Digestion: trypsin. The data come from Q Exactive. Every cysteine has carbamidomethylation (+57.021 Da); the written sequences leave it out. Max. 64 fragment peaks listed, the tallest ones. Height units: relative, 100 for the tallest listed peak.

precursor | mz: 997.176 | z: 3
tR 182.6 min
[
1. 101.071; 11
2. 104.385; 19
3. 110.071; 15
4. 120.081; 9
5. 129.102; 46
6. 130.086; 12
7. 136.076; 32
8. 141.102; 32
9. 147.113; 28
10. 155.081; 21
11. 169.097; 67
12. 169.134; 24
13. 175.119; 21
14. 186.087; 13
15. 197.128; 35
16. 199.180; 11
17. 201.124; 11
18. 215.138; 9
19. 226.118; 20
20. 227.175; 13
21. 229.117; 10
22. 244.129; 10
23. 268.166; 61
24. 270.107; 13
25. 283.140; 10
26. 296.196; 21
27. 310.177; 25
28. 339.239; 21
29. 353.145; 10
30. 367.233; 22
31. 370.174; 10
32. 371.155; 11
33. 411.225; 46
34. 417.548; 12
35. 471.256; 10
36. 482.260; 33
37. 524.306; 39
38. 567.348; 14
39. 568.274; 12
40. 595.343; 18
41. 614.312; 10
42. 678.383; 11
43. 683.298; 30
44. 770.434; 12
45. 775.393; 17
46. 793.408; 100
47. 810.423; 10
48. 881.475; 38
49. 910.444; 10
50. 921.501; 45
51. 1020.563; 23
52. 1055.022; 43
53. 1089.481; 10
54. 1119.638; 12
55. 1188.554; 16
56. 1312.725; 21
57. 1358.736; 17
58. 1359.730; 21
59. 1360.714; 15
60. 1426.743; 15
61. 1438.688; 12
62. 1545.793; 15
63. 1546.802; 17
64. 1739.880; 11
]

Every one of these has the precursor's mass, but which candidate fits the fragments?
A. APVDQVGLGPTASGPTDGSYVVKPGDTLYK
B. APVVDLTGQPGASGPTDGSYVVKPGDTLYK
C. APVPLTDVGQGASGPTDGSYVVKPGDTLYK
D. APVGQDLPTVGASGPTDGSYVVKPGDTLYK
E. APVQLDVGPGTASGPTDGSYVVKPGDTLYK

Candidate B.

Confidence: 99%
Annotated peaks:
147.113,y1+
310.177,y2+
524.306,y4+
793.408,y7+
921.501,y8+
1020.563,y9+
1119.638,y10+
1426.743,y13+
1739.880,y16+
1055.022,y21++
169.097,b2+
268.166,b3+
367.233,b4+
482.260,b5+
595.343,b6+
881.475,b9+
129.102,y1-H2O+
130.086,y1-NH3+
775.393,y7-H2O+
678.383,b7-H2O+
141.102,a2+
339.239,a4+
567.348,a6+
155.081,internal PG
169.134,internal PV-CO
186.087,internal GQ
197.128,internal PV
201.124,internal DL-CO
215.138,internal LT
226.118,internal QP
229.117,internal DL
270.107,internal PGD
283.140,internal GQP
296.196,internal PVV
370.174,internal PGASG
371.155,internal GPTD
411.225,internal PVVD
101.071,immonium Q
136.076,immonium Y